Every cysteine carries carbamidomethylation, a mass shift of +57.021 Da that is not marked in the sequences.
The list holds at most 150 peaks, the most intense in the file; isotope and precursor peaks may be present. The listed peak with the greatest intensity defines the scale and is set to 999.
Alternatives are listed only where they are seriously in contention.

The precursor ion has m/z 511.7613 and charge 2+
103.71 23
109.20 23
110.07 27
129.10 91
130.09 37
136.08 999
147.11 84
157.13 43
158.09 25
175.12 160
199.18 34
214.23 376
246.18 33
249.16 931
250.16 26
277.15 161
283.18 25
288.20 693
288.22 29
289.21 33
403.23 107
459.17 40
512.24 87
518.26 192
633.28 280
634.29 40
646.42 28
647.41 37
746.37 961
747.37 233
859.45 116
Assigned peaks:
ion	m/z
y1 +R	175.12
y2 +L	288.20
y3 +D	403.23
y4 +D	518.26
y5 +D	633.28
y6 +I	746.37
y7 +I	859.45
b2 +YI	277.15
y1-NH3	158.09
a2	249.16
internal IDDD	459.17
imm(Y)	136.08
a2 M+1	250.16
y2 M+1	289.21
y5 M+1	634.29
y6 M+1	747.37
Proposed peptides:
  YIIDDDLR, probability 0.99
Modified residues: none; Error: +0.0 ppm; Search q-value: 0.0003; Source protein: Proline--tRNA ligase (proS, B9LA07); Location: 348-355; Neutral mass: 1021.508 Da; Order taken from the database: none

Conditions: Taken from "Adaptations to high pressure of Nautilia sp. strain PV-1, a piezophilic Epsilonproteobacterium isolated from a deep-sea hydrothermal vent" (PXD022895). Sample: Nautilia sp. PV-1. The protein sample was treated with trypsin for digestion. The peptides were measured on Q Exactive HF.